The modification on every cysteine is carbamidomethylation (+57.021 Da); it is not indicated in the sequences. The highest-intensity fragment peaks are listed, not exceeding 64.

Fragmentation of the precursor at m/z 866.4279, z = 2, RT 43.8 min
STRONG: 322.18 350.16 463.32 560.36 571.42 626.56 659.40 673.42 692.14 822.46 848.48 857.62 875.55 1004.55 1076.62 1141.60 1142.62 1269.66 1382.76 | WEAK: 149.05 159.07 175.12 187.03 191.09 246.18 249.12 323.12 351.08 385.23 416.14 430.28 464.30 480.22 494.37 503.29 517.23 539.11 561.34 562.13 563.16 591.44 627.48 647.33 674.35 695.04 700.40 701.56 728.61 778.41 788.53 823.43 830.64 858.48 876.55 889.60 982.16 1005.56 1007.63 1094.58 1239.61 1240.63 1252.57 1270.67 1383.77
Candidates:
1) YWLQHESDASVQLR (very high, 99%)
Calculated mass: 1730.8376 Da; Mass error: +2.1 ppm; Intensity explained: 54%; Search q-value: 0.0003; From protein: Paraflagellar rod protein (Tb03.5L5.480, Q580U4); Taxon: Trypanosoma brucei; Residues whose order the peaks leave open: Y1-W2, A9-L13
Assigned peaks:
| m/z | ion |
|---|---|
| 159.07 | imm. W |
| 175.12 | y1 |
| 322.18 | a2 |
| 350.16 | b2 |
| 351.08 | b2 isotope |
| 463.32 | b3 |
| 464.30 | b3 isotope |
| 571.42 | y10++ |
| 591.44 | b4 |
| 673.42 | y6 |
| 674.35 | y6 isotope |
| 692.14 | y12++ |
| 700.40 | a5 |
| 788.53 | y7 |
| 857.62 | parent-H2O++ |
| 875.55 | y8 |
| 876.55 | y8 isotope |
| 1004.55 | y9 |
| 1005.56 | y9 isotope |
| 1141.60 | y10 |
| 1142.62 | y10 isotope |
| 1269.66 | y11 |
| 1270.67 | y11 isotope |
| 1382.76 | y12 |
| 1383.77 | y12 isotope |

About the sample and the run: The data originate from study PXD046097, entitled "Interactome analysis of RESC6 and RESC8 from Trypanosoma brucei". The sample analysed here came from Trypanosoma brucei. Recorded for this sample: strain: procyclic form 29-13; material: mitochondrial extract; extract: streptavidin pulldown of biotinylated proteins; genotype: RESC6-TurboID, RESC14 RNAi. The protease here was trypsin. MS2 spectra: HCD, acquired on Orbitrap Fusion Lumos. Expect fragment mass errors of up to 0.5 m/z.